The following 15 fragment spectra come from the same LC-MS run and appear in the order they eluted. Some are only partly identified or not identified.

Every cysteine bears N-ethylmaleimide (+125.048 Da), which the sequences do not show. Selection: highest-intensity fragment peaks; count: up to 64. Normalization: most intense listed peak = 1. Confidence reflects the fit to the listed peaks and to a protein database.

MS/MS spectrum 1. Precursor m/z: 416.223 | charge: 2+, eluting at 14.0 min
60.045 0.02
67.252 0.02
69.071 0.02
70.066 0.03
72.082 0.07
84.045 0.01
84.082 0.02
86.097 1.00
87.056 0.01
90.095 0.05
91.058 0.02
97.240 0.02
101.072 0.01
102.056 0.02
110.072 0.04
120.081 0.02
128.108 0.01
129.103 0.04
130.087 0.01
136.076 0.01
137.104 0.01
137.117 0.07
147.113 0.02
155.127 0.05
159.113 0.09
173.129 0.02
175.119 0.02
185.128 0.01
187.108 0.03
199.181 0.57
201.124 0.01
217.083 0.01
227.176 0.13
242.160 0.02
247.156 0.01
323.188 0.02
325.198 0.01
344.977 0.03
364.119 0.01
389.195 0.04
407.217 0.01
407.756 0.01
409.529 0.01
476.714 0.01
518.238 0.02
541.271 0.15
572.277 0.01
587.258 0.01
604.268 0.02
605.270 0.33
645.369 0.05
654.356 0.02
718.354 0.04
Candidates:
- IISEM(+15.99)SK(+8.01): very high
Modified residues: oxidation on M5 and a heavy SILAC label on K7
Peaks accounted for: L/I immonium (86.10), a2 (199.18), y5 (605.27), y5-CH4SO (541.27), b2 (227.18), y1-H2O (137.12), y1 (155.13), y6 (718.35), y3 (389.20), IS-CO internal (173.13), y6-CH4SO (654.36), S immonium (60.05), y2 (242.16), y4 (518.24), E immonium (102.06), IS internal (201.12), precursor-H2O 2+ (407.22), y5-H2O (587.26), E-H2O immonium (84.05), b5-H2O (572.28), y3-CH4SO (325.20), SEM(+15.99) internal (364.12), SE internal (217.08)

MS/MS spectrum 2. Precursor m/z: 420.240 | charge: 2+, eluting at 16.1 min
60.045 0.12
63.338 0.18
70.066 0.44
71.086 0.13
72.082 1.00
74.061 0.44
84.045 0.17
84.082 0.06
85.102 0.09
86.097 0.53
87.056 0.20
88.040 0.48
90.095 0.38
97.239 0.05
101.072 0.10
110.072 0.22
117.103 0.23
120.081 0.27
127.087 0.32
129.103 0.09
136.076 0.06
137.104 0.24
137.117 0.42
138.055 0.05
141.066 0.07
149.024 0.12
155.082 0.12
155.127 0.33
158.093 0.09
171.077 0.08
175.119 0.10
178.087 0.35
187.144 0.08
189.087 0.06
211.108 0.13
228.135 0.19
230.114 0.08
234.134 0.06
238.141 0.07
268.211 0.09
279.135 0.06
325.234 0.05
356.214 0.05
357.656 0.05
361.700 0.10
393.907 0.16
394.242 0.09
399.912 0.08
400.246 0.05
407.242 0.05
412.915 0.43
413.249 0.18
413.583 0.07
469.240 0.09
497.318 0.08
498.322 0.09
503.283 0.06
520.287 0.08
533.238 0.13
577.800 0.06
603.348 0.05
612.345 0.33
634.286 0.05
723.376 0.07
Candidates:
- VQSAEGIK(+8.01): low
Peaks accounted for: V immonium (72.08), L/I immonium (86.10), y1-H2O (137.12), y6 (612.35), y1 (155.13), b2 (228.14), E-H2O immonium (84.05), b2-NH3 (211.11), S immonium (60.05), y7-H2O 2+ (361.70), Q immonium (101.07), y2 (268.21), y7-NH3 (723.38), y3 (325.23)

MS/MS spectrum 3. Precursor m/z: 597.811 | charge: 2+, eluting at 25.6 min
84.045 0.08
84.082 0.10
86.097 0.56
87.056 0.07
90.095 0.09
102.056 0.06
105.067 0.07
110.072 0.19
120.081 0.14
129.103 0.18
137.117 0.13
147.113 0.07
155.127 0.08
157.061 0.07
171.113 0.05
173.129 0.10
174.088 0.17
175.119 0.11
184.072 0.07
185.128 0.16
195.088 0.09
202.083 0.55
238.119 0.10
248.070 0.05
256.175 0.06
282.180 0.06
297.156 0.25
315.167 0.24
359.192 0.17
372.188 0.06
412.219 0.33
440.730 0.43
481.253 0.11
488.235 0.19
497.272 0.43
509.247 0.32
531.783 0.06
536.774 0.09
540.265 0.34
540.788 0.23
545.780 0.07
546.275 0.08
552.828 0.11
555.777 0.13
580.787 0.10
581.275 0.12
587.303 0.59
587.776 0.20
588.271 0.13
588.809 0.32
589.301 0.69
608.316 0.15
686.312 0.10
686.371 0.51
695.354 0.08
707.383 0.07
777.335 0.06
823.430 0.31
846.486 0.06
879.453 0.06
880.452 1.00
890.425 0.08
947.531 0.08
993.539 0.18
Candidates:
- NSIGHVVESSR(+10.01): very high
Modified residues: a heavy SILAC label on R11
Peaks accounted for: y8 (880.45), precursor-NH3 2+ (589.30), y5 (587.30), L/I immonium (86.10), b2 (202.08), y6 (686.37), y9 2+ (497.27), y8 2+ (440.73), y7 2+ (412.22), precursor-H2O 2+ (588.81), b5 (509.25), y7 (823.43), b3-H2O (297.16), b3 (315.17), y10 2+ (540.79), H immonium (110.07), y4 (488.24), y9 (993.54), y3 (359.19), a2 (174.09), y1 (185.13), b6 (608.32), a5 (481.25), GH internal (195.09), E-H2O immonium (84.05), b2-H2O (184.07), a1 (87.06), b7 (707.38), y10-H2O 2+ (531.78), E immonium (102.06), b4 (372.19), IG internal (171.11)

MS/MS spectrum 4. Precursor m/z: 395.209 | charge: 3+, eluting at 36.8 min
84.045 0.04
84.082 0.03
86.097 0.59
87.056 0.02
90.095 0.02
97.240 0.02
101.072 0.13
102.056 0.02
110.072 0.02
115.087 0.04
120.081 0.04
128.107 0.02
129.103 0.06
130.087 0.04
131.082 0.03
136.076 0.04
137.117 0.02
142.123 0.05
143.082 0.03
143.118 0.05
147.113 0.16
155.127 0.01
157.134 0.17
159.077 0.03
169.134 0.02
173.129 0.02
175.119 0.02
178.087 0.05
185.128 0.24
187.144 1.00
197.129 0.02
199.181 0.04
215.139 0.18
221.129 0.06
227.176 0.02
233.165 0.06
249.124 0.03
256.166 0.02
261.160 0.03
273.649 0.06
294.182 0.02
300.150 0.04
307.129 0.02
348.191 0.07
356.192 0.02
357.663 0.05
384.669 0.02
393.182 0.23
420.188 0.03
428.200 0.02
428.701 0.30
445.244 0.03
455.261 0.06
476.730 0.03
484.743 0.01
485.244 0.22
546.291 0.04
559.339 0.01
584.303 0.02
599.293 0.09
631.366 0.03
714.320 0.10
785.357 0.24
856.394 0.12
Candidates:
- TILAADNHYR(+10.01): very high
Modified residues: a heavy SILAC label on R10
Peaks accounted for: a2 (187.14), L/I immonium (86.10), y7 2+ (428.70), y1 (185.13), y6 (785.36), y6 2+ (393.18), b2 (215.14), y7 (856.39), y5 (714.32), y4 (599.29), y2 (348.19), y5 2+ (357.66), y4 2+ (300.15), Y immonium (136.08), IL-CO internal (199.18), AA-CO internal (115.09), y8-NH3 2+ (476.73), y7-NH3 2+ (420.19), AA internal (143.08), b2-H2O (197.13), y6-NH3 2+ (384.67), H immonium (110.07), IL internal (227.18), N immonium (87.06), LAA internal (256.17)

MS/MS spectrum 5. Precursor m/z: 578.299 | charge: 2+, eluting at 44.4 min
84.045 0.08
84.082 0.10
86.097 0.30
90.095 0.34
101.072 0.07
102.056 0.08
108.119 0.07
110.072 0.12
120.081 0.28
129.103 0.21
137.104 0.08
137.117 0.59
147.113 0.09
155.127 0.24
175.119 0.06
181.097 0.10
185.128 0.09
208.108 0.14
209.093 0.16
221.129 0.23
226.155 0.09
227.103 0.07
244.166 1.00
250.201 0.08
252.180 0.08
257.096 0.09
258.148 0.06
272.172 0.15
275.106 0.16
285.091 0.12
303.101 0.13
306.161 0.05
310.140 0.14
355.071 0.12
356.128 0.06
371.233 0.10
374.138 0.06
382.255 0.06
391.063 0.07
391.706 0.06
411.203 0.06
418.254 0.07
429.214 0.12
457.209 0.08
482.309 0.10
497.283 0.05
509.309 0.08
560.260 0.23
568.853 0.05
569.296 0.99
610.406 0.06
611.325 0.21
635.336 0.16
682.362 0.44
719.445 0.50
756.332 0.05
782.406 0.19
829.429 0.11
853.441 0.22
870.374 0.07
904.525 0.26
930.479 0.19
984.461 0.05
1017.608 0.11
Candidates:
- QPTFANDNIK(+8.01): very high
Modified residues: a heavy SILAC label on K10
Peaks accounted for: precursor-H2O 2+ (569.30), y1-H2O (137.12), y6 (682.36), L/I immonium (86.10), F immonium (120.08), y1 (155.13), y5 (611.33), y8 (930.48), b2-NH3 (209.09), b3-NH3 (310.14), b2-H2O (208.11), y7 (829.43), y2-H2O (250.20), b4-NH3 (457.21), Q-NH3 immonium (84.05), b8-H2O (870.37), a1 (101.07), y3 (382.26), y4 (497.28), b7-H2O (756.33)

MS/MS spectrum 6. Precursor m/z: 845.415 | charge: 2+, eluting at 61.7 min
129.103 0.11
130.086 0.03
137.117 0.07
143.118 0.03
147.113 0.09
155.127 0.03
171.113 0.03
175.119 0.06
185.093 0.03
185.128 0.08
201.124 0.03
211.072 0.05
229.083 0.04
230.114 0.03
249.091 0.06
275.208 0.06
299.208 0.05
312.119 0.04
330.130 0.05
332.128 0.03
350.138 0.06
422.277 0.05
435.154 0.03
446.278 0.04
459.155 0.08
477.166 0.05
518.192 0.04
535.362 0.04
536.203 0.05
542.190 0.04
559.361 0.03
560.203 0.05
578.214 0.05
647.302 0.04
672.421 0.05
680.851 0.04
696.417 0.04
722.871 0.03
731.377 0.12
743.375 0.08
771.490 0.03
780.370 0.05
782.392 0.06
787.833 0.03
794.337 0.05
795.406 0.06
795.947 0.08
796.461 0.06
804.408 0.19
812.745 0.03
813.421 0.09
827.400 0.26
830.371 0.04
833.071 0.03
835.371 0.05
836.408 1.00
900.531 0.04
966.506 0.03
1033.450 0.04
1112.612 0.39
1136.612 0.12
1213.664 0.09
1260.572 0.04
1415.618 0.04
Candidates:
- (+42.01)-ADTM(+15.99)TPDEVHLFKK: high
Modified residues: acetylation on the N-terminus and oxidation on M4
Peaks accounted for: precursor-H2O 2+ (836.41), y9 (1112.61), y12 2+ (731.38), y1-H2O (129.10), y10 (1213.66), y1 (147.11), b4-H2O (459.16), y2 (275.21), TM(+15.99)T internal (350.14), TM(+15.99) internal (249.09), b4 (477.17), y13-NH3 2+ (780.37), y3 (422.28), b5-H2O (560.20), b3 (330.13), b5 (578.21), b2-H2O (211.07), y5 (672.42), y11 2+ (680.85), b2 (229.08), y7 (900.53), b3-H2O (312.12), y4 (535.36), b12 (1415.62), y1-NH3 (130.09), TM(+15.99)T-H2O internal (332.13), y6 (771.49)

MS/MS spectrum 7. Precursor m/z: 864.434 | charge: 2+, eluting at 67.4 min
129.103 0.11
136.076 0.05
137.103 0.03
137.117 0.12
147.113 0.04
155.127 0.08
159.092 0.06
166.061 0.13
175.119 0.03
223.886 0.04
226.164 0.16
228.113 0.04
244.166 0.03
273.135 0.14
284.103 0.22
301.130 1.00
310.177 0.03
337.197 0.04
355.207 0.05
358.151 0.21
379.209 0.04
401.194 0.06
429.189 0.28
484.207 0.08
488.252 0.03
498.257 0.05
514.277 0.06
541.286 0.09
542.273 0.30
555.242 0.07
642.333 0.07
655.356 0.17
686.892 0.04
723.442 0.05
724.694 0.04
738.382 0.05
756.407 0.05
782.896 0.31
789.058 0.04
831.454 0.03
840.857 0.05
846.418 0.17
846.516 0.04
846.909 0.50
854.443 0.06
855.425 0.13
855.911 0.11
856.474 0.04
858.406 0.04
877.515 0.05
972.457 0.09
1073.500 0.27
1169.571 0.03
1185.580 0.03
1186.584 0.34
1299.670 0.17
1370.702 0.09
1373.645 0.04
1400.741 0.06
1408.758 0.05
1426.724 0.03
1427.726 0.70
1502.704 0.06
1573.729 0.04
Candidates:
- YHGAILTNSETWEAK(+8.01): very high
Modified residues: a heavy SILAC label on K15
Peaks accounted for: b2 (301.13), y13 (1427.73), y10 (1186.58), y14 2+ (782.90), b5 (542.27), b4 (429.19), y9 (1073.50), b3 (358.15), y11 (1299.67), b6 (655.36), y2 (226.16), a2 (273.14), precursor-H2O 2+ (855.43), y1-H2O (137.12), precursor-NH3 2+ (855.91), y12 (1370.70), y8 (972.46), y4 (541.29), y1 (155.13), y5 (642.33), W immonium (159.09), a5 (514.28), b13 (1502.70), a4 (401.19), y3 (355.21), Y immonium (136.08), b7 (756.41), y7 (858.41), b12 (1373.65), b14 (1573.73), y3-H2O (337.20), HGAI internal (379.21)

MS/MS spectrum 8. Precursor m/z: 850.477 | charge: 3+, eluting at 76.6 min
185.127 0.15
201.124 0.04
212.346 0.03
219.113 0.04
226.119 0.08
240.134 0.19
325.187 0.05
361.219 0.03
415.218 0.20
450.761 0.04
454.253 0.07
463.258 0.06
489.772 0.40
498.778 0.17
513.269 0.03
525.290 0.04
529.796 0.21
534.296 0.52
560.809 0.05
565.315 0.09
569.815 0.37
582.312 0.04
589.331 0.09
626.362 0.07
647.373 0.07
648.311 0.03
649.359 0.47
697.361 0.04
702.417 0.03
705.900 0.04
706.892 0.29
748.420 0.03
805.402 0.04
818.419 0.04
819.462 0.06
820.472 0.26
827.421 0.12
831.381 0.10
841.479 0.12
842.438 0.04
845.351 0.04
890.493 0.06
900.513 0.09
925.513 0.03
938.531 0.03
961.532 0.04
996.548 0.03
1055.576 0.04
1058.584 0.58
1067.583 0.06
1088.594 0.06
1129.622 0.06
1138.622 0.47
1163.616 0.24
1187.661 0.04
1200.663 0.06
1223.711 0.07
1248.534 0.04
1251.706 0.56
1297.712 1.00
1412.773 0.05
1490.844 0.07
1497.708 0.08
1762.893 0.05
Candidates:
- RVPTEGLATAAAIPAAPAAATPTSSKK at M+1: very high
Modified residues: none
Peaks accounted for: y14 (1297.71), y11 (1058.58), b13 (1251.71), b11 2+ (534.30), y14 2+ (649.36), b12 (1138.62), b10-H2O 2+ (489.77), b12 2+ (569.82), y8 isotope (820.47), y11 2+ (529.80), PAA internal (240.13), b10 2+ (498.78), LA internal (185.13), y12 2+ (565.32), b9-H2O 2+ (454.25), b13 2+ (626.36), a13 (1223.71), b16 (1490.84), y6 (647.37), y12 (1129.62), y9 (890.49), y13 (1200.66), y8 (819.46), b11 (1067.58), b9 2+ (463.26), b12-H2O 2+ (560.81), y26-H2O 2+ (1187.66), b11-H2O 2+ (525.29), y15 2+ (705.90), y10 (961.53), y7 (748.42), b10 (996.55), b9 (925.51)

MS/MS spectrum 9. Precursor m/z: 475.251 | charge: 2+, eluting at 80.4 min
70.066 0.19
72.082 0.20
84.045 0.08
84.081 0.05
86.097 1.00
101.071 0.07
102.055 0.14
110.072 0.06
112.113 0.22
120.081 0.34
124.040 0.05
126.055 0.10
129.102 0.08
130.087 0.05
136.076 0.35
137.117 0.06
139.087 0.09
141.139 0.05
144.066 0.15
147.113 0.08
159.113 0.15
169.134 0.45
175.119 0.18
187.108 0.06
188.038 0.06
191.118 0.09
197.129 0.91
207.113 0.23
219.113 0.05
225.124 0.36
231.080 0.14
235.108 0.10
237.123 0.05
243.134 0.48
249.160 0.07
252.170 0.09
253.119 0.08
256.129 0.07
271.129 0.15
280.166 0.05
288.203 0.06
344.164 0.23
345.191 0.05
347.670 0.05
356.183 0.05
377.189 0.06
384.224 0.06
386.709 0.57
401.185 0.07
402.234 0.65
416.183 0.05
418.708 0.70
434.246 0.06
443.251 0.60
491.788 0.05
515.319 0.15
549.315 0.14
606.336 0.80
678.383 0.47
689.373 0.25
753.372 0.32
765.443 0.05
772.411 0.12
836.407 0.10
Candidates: unknown

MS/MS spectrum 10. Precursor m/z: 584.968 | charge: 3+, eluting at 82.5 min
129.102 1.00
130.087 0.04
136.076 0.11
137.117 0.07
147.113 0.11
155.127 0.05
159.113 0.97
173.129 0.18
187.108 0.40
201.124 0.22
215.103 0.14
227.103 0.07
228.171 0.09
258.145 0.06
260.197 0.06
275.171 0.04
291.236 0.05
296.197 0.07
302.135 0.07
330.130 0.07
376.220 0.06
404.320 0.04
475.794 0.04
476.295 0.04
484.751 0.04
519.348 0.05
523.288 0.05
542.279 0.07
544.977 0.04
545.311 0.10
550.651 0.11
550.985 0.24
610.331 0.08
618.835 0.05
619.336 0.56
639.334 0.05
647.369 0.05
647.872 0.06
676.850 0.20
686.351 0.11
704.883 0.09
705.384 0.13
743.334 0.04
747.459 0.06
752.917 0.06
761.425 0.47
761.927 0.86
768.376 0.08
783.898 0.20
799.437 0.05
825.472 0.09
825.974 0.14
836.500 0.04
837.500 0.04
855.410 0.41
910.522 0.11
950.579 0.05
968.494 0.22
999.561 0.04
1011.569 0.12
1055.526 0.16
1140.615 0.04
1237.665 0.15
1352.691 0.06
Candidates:
- SVDVDPETYEVDIK(+8.01)K(+8.01): very high
Modified residues: a heavy SILAC label on K14 and a heavy SILAC label on K15
Peaks accounted for: a2 (159.11), y10 2+ (619.34), b2 (187.11), y11 2+ (676.85), y13 2+ (783.90), y10 (1237.67), y8 (1011.57), Y immonium (136.08), y7 (910.52), y10-H2O 2+ (610.33), DVD internal (330.13), b3 (302.14), y1-H2O (137.12), y6 (747.46), y11 (1352.69), y1 (155.13), y4 (519.35), y2 (291.24), y3 (404.32), y9 (1140.62)

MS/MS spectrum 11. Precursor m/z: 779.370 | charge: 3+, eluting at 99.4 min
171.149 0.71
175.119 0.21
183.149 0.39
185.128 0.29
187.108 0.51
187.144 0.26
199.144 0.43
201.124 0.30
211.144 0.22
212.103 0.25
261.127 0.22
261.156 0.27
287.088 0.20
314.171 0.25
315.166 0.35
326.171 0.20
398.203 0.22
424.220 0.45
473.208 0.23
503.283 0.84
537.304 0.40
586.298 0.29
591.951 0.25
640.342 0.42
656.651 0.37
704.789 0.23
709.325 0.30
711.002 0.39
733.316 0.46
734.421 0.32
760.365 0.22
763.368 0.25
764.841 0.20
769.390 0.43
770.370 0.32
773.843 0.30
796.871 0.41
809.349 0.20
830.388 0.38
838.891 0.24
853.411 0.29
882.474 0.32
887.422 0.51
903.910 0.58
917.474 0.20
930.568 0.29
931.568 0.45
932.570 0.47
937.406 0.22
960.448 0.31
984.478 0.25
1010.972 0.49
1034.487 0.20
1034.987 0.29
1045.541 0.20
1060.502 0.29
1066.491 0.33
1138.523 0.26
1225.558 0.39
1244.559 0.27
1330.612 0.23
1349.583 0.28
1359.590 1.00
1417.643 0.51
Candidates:
- SVQTLM(+15.99)LESGCYLEHPSATK at M+1: very high
Modified residues: oxidation on M6
Peaks accounted for: y5 (503.28), y15 2+ (903.91), y12 (1417.64), b2 (187.11), y17 2+ (1010.97), y7 (769.39), y6 (640.34), y14 2+ (830.39), b3 (315.17), y18-NH3 2+ (1066.49), y8 (882.47), y16 2+ (960.45), y12 2+ (709.33), y13 2+ (773.84), y11 (1330.61), b4-H2O (398.20), y13-H2O 2+ (764.84), y9 (1045.54)

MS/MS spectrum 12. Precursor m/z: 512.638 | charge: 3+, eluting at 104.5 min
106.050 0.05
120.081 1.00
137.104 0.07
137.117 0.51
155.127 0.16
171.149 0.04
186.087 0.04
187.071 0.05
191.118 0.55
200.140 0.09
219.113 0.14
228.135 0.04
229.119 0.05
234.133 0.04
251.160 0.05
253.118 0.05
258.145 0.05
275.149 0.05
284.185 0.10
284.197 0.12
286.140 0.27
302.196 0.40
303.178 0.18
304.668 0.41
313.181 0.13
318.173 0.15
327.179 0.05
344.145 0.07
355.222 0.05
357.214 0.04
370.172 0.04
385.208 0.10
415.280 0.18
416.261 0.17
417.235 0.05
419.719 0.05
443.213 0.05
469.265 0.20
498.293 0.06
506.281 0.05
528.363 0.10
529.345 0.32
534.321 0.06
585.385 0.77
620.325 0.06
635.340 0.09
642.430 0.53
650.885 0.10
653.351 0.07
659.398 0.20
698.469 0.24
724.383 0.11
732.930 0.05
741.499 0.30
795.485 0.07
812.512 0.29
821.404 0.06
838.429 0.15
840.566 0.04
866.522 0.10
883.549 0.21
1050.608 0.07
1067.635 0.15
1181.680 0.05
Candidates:
- AFK(+8.01)NPSANLGLIFK(+8.01): very high
Modified residues: a heavy SILAC label on K3 and a heavy SILAC label on K14
Peaks accounted for: F immonium (120.08), y5 (585.39), a2 (191.12), y1-H2O (137.12), y2 (302.20), y7 (812.51), y6 (698.47), y8 (883.55), b4 (469.27), y12 2+ (659.40), y3 (415.28), y1 (155.13), y10 (1067.64), b8 (838.43), b6-H2O 2+ (318.17), b2 (219.11), LGL internal (284.20), b7 (724.38), y12-NH3 2+ (650.89), y8-NH3 (866.52), y4 (528.36), y2-H2O (284.19), NL-CO internal (200.14), b6-H2O (635.34), b6 (653.35), y7-NH3 (795.49), y10-NH3 (1050.61), b8-NH3 (821.40), y10 2+ (534.32), K(+8.01)N internal (251.16), b5-NH3 2+ (275.15), y13 2+ (732.93), y11 (1181.68), b3 (355.22), b6 2+ (327.18), b8 2+ (419.72), NPSA internal (370.17), NL internal (228.14), AN internal (186.09)

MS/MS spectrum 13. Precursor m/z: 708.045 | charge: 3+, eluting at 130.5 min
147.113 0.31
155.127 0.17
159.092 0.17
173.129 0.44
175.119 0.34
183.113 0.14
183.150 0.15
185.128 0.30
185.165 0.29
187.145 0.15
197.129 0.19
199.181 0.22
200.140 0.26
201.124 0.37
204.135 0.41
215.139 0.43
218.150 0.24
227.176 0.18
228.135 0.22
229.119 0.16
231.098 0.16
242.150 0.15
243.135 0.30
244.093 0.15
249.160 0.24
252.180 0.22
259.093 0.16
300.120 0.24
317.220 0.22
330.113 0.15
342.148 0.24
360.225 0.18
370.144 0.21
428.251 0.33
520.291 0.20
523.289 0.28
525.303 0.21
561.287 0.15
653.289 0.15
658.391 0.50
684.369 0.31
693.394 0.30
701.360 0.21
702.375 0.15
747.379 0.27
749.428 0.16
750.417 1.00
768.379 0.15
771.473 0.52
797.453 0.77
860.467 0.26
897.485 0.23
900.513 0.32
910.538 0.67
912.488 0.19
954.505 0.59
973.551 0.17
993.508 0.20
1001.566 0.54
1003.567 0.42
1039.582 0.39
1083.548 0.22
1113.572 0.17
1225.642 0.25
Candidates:
- VIRGEELLEQ(+0.98)GFGGIYGVGK: very high
Modified residues: deamidation on Q10
Peaks accounted for: y8 (750.42), b7 (797.45), b8 (910.54), y10 (954.51), y2 (204.14), b9 (1039.58), y1 (147.11), b6 (684.37), y7 (693.39), a2 (185.17), y5 (523.29), b11 (1225.64), y9 (897.49), y11 (1083.55), GGI internal (228.14), b9 2+ (520.29), y4 (360.23), precursor-NH3 3+ (702.38)

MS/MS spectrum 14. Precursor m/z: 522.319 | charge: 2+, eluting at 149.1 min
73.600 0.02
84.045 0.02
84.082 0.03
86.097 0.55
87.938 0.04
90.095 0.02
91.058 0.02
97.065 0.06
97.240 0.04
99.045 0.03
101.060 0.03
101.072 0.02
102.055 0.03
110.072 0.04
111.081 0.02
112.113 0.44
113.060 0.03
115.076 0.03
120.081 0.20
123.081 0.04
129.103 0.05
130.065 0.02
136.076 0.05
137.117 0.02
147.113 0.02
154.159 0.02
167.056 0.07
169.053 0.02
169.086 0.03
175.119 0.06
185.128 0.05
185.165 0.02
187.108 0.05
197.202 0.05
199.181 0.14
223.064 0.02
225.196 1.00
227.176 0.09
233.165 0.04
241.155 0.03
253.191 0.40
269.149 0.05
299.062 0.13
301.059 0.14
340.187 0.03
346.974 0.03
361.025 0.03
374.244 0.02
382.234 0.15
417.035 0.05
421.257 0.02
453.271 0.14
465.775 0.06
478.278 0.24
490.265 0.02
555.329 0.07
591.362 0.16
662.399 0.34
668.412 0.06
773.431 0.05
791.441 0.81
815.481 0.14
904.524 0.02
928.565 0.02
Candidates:
- (+26.02)-LLEAIGFVR: high
Modified residues: an acetaldehyde adduct on the N-terminus
Peaks accounted for: a2 (225.20), y7 (791.44), L/I immonium (86.10), a1 (112.11), b2 (253.19), y6 (662.40), y4 (478.28), F immonium (120.08), y5 (591.36), b3 (382.23), b4 (453.27), y1 (175.12), AI internal (185.13), y7-H2O (773.43), E immonium (102.06), y3 (421.26), E-H2O immonium (84.05), y8 (904.52)

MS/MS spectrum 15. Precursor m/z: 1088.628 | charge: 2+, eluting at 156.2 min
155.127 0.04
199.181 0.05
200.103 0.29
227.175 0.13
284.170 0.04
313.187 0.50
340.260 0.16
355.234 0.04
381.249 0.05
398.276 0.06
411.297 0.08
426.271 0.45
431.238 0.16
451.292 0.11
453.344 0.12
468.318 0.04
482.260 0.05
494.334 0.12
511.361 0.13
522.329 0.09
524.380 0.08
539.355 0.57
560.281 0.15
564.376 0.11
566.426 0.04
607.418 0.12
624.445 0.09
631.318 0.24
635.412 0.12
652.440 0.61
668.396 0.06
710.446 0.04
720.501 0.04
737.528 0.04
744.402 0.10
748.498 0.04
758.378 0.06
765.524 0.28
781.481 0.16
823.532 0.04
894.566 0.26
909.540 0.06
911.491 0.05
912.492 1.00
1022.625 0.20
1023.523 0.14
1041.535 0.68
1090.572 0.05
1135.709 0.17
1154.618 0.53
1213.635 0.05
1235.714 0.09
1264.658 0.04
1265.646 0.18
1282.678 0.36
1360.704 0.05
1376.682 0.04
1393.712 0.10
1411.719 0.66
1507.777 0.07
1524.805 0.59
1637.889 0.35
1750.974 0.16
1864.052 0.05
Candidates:
- AQILLLLEQIEPALAEFEK(+8.01): very high
Modified residues: a heavy SILAC label on K19
Peaks accounted for: y8 (912.49), y9 (1041.54), y12 (1411.72), b6 (652.44), y13 (1524.81), b5 (539.36), y10 (1154.62), b3 (313.19), b4 (426.27), y11 (1282.68), y14 (1637.89), b2 (200.10), b7 (765.52), b8 (894.57), y5 (631.32), b9 (1022.63), y11-NH3 (1265.65), b10 (1135.71), y3 (431.24), ILL internal (340.26), y15 (1750.97), y4 (560.28), y9-H2O (1023.52), IL internal (227.18), a5 (511.36), b6-NH3 (635.41), ILLL internal (453.34), y6 (744.40), y12-H2O (1393.71), a6 (624.45), b5-NH3 (522.33), y13-NH3 (1507.78), a4 (398.28), PALAE internal (482.26), y16 (1864.05), IL-CO internal (199.18), y2 (284.17), QIL internal (355.23), b7-NH3 (748.50), QILL internal (468.32), y11-H2O (1264.66), y1 (155.13), a7 (737.53)

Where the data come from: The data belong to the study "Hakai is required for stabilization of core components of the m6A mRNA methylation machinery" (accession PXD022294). The origin of the sample is Drosophila melanogaster. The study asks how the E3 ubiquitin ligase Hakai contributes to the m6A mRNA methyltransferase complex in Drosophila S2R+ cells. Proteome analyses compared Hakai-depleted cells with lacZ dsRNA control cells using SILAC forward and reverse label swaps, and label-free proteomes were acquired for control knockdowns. Sample details: strain: S2R+; material: cells; silac mix: Hakai knockdown (heavy) vs lacZ control knockdown (light), forward. Protease: trypsin. MS2 spectra: HCD, acquired on Q Exactive Plus.